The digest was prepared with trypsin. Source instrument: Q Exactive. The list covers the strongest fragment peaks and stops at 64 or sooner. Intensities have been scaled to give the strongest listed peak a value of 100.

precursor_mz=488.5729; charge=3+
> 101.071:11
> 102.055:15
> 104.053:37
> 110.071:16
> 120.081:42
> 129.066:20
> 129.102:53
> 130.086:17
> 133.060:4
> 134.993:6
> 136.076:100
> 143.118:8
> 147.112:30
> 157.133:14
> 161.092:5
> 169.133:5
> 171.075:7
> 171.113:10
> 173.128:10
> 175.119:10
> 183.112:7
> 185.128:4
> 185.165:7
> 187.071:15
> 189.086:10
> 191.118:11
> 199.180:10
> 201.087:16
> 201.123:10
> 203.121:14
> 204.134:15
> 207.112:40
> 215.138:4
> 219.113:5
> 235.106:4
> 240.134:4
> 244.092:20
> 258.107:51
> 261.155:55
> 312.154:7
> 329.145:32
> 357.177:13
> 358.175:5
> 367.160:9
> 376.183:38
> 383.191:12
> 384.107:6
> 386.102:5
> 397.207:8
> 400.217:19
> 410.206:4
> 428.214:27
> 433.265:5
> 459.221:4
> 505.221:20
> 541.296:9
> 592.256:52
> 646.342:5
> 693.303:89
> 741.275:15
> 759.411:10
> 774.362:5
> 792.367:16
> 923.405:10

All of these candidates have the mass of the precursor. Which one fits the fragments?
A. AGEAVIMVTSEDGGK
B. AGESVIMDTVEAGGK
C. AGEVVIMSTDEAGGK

Option A: AGEAVIMVTSEDGGK. Matching the b and y ions to the spectrum gives 14 for A, 5 for B and 6 for C.

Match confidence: very strong
Peak labels:
m/z 101.07: a2
m/z 102.06: immonium E
m/z 104.05: immonium M
m/z 129.07: b2
m/z 129.10: y1-H2O
m/z 130.09: y1-NH3
m/z 143.12: internal AV-CO
m/z 147.11: y1
m/z 161.09: internal TS-CO
m/z 171.08: internal TS-H2O
m/z 171.11: internal AV
m/z 173.13: internal VT-CO
m/z 183.11: internal VT-H2O
m/z 187.07: internal GE
m/z 189.09: internal TS
m/z 201.09: internal EA
m/z 201.12: internal VT
m/z 204.13: y2
m/z 258.11: b3
m/z 261.16: y3
m/z 329.15: b4
m/z 357.18: internal GEAV
m/z 358.18: y4-H2O
m/z 376.18: y4
m/z 400.22: a5
m/z 410.21: b5-H2O
m/z 428.21: b5
m/z 505.22: y5
m/z 541.30: b6
m/z 592.26: y6
m/z 693.30: y7
m/z 774.36: y8-H2O
m/z 792.37: y8
m/z 923.41: y9